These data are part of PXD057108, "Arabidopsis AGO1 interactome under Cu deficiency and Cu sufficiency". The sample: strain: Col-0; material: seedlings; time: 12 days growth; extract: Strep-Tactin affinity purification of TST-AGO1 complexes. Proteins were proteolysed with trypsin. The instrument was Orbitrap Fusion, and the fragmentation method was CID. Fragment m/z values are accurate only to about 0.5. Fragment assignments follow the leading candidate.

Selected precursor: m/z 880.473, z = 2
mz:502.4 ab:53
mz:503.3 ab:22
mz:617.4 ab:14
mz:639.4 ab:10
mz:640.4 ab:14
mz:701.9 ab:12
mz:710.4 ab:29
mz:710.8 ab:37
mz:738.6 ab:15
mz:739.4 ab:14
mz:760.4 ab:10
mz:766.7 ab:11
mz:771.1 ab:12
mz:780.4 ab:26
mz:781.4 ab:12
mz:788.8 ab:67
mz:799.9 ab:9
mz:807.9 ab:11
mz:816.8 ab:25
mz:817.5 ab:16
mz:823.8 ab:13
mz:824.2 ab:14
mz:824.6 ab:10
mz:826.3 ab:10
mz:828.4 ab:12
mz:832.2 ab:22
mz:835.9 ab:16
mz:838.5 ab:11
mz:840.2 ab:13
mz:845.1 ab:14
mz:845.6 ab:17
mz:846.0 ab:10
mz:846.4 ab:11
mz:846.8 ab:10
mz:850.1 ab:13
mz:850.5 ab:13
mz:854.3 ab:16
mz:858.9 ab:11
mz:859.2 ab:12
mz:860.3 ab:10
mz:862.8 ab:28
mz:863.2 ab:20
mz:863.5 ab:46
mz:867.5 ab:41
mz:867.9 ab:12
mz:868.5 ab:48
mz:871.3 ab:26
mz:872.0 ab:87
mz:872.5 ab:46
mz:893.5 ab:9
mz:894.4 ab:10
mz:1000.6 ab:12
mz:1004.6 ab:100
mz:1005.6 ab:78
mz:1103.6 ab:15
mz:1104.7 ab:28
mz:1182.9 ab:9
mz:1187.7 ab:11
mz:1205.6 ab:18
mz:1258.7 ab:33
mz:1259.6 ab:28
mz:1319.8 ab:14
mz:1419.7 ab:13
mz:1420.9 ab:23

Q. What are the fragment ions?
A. 502.4 is y4, 503.3 is y4 M+1, 617.4 is y5, 639.4 is b7-H2O, 640.4 is b7-NH3, 710.8 is y12++, 780.4 is y6, 781.4 is y6 M+1, 788.8 is y14++, 824.2 is y15++, 850.5 is y7-NH3, 867.5 is y7, 872.0 is parent-H2O++, 893.5 is b9, 1004.6 is y8, 1005.6 is y8 M+1, 1103.6 is y9, 1187.7 is y10-NH3, 1258.7 is b12, 1259.6 is b12 M+1, 1419.7 is y12

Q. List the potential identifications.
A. {"LAGVTNTVHSYDILTR": "99%"}

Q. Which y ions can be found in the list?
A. y4, y5, y6, y7, y8, y9, y12, y14 and y15.

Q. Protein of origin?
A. Serine/threonine-protein phosphatase BSL1 (BSL1, Q8L7U5), residues 69 to 84; the same sequence is also encoded elsewhere (other genes: 2).

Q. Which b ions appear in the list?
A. b9 and b12.